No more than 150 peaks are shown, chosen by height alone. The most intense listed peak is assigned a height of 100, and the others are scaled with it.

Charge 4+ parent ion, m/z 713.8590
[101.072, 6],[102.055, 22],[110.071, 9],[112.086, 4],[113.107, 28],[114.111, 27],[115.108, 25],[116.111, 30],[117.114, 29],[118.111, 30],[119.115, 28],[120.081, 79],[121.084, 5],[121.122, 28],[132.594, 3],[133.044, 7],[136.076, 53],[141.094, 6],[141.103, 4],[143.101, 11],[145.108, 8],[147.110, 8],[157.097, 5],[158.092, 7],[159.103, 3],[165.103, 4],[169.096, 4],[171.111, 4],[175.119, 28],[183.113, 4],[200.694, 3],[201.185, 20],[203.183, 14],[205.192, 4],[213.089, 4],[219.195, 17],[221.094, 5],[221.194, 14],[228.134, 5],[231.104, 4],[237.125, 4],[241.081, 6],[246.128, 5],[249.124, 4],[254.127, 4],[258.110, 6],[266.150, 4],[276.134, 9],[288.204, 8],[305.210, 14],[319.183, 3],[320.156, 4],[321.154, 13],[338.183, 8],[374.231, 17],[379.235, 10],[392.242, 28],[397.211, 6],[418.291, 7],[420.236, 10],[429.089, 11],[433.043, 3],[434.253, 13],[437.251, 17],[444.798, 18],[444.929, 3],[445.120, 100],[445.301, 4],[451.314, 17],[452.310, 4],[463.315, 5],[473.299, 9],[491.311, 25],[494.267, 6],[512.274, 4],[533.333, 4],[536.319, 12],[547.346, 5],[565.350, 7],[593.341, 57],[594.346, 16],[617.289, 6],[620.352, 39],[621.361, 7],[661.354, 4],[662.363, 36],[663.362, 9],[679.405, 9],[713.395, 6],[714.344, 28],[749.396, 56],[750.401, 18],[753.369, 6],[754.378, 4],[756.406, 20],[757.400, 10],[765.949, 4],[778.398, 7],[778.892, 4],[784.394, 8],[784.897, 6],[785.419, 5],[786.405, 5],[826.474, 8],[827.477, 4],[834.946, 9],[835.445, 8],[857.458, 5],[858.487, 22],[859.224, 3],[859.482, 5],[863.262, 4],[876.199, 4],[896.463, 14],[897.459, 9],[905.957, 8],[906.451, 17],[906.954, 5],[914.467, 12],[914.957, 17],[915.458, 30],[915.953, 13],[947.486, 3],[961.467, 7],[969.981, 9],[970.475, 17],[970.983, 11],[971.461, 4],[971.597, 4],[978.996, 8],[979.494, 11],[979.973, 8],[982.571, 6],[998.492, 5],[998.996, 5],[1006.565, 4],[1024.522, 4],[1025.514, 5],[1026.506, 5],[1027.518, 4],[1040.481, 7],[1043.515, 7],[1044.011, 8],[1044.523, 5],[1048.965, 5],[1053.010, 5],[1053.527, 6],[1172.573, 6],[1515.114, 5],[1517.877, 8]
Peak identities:
* 175.119 = y1
* 338.183 = y2
* 437.251 = y3
* 536.319 = y4
* 593.341 = y5
* 756.406 = y6
* 857.458 = y7
* 914.467 = y8
* 1043.515 = y9
* 1172.573 = y10
* 778.398 = y13^2
* 834.946 = y14^2
* 914.957 = y15^2
* 978.996 = y16^2
* 392.242 = b1
* 491.311 = b2
* 620.352 = b3
* 749.396 = b4
* 896.463 = b5
* 1024.522 = b6
* 784.394 = b10^2
* 969.981 = b13^2
* 998.492 = b14^2
* 158.092 = y1-NH3
* 321.154 = y2-NH3
* 1025.514 = y9-H2O
* 905.957 = y15-H2O^2
* 906.451 = y15-NH3^2
* 970.475 = y16-NH3^2
* 473.299 = b2-H2O
* 961.467 = b13-NH3^2
* 463.315 = a2
* 157.097 = internal-GV
* 221.094 = internal-YG
* 228.134 = internal-LN
* 276.134 = internal-FQ
* 320.156 = internal-YGV
* 101.072 = Q immonium
* 102.055 = E immonium
* 112.086 = R-NH3 immonium
* 133.044 = C(cam) immonium
* 136.076 = Y immonium
* 305.210 = tag ion
* 113.107 = reporter
* 114.111 = reporter
* 115.108 = reporter
* 116.111 = reporter
* 117.114 = reporter
* 118.111 = reporter
* 119.115 = reporter
* 121.122 = reporter
* 594.346 = y5+i
* 621.361 = b3+i
* 750.401 = b4+i
* 757.400 = y6+i
* 778.892 = y13^2+i
* 784.897 = b10^2+i
* 835.445 = y14^2+i
* 897.459 = b5+i
* 906.954 = y15-NH3^2+i
* 915.458 = y15^2+i
* 915.953 = y15^2+2i
* 970.983 = y16-NH3^2+i
* 979.494 = y16^2+i
* 998.996 = b14^2+i
* 1026.506 = y9-H2O+i
* 1027.518 = y9-H2O+2i
* 1044.523 = y9+i
Candidates, best first:
- (+304.21)-SVEEFQC(+57.02)LNRIEEGTYGVVYR | near certain
Modified residues: an iTRAQ 8-plex tag on the N-terminus and carbamidomethylation on C7; Chemical formula: C118[13C]7H194N33[15N]O40S; Monoisotopic mass: 2851.4117 Da; Backbone bonds with an ion: 19 of 20; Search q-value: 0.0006; Measured neutral mass: 2851.407 Da; Order not fixed by the main ion series: N9-R10

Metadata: The sample was taken from Rattus rattus. Sample conditions: material: INS-1E insulinoma cells; strain: INS-1E. Protein cleavage by trypsin. MS/MS on LTQ Orbitrap Velos, fragmentation by HCD.